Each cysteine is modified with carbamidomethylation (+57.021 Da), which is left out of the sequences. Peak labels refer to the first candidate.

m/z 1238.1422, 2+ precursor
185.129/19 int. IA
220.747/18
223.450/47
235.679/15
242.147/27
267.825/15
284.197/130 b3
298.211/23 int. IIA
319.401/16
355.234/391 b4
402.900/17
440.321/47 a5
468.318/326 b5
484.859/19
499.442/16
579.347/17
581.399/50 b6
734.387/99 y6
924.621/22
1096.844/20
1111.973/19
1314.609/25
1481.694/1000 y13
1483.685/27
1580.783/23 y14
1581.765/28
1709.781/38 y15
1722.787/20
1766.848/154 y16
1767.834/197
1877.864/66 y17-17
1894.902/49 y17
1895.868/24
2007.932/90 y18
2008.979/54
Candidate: GIIAIIQGEVPASETFDLSEVMR
Chance of being right: 0.90
Chemical formula: C109H179N27O36S | Calculated monoisotopic mass: 2474.2727 Da | Precursor error: -1.1 ppm | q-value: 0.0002 | Protein's organism: Nitrososphaera viennensis | Order taken from the database: G1-I3, P11-D17, L18-R23

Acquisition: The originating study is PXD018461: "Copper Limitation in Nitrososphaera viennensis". The origin of the sample is Nitrososphaera viennensis EN76. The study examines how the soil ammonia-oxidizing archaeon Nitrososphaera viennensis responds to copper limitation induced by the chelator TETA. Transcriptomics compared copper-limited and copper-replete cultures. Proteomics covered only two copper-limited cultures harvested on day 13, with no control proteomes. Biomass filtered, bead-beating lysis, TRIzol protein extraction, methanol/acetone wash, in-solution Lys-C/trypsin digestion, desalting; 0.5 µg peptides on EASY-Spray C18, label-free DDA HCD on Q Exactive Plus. Sample conditions: strain: EN76; material: cells; treatment: copper limitation (TETA chelator); time: 13 days; extract: TRIzol protein extract. Digestion protease: trypsin. The instrument used was Q Exactive Plus. Fragments with a clear isotope pattern were recalculated as singly charged ions.